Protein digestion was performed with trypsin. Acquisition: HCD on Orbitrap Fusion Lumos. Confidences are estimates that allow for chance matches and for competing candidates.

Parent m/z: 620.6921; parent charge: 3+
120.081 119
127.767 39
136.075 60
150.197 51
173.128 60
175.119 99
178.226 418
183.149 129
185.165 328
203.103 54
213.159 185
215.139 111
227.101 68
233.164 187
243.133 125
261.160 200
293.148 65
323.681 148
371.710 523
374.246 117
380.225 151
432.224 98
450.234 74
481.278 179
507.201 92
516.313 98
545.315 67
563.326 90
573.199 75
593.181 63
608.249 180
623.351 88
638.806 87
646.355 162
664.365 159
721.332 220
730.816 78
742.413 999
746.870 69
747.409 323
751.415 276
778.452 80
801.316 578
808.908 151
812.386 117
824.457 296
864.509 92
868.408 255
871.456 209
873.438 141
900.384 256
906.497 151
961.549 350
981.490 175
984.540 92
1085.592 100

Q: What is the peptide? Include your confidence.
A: VIPGPPTLTLEPEELVR - 0.99

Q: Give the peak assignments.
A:
742.41	y6
371.71	y6^2+
185.17	a2
747.41	y13^2+
824.46	y15^2+
871.46	y7
213.16	b2
1085.59	y9
175.12	y1
516.31	y4
984.54	y8
450.23	PGPPT internal